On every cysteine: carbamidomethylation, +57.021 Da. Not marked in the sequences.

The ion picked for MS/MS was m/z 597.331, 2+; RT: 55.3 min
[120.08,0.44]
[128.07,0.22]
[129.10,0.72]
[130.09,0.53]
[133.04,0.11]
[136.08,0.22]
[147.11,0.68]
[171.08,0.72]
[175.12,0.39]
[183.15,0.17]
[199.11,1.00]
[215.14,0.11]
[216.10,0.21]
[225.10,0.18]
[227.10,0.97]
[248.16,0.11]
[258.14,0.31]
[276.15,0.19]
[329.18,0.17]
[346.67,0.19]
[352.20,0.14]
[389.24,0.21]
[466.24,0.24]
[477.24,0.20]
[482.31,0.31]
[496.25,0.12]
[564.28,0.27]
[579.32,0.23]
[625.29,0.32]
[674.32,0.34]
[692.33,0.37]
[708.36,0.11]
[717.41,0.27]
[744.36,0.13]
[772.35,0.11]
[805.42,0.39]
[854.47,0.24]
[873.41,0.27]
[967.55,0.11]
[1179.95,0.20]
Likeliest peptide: (+26.02)-EAIHSQLLEK
Probability correct: 0.90
Other contenders: none
PTMs: an acetaldehyde adduct on the N-terminus | Theoretical neutral mass: 1192.6452 Da | Cleavages seen: 8 of 9 | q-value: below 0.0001 | From protein: Prefoldin subunit 1 (PFDN1, O60925) | Neutral mass: 1192.647 Da | Residues whose order the peaks leave open: E1-A2
Ions assigned:
128.07 a(1)
129.10 y(1)-H2O
130.09 y(1)-NH3
147.11 y(1)
199.11 a(2)
216.10 int(SQ)
225.10 int(HS)
227.10 b(2)
258.14 y(2)-H2O
276.15 y(2)
329.18 int(SQL)
346.67 b(6)++
389.24 y(3)
466.24 int(IHSQ)
477.24 b(4)
564.28 b(5)
674.32 b(6)-H2O
692.33 b(6)
717.41 y(6)
805.42 b(7)
854.47 y(7)
967.55 y(8)

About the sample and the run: This sample is of Homo sapiens origin. Conditions of this sample: strain: OCI-AML5; material: cells. The protease used was trypsin. Mass spectrometer: Q Exactive HF. Fragmentation method: HCD.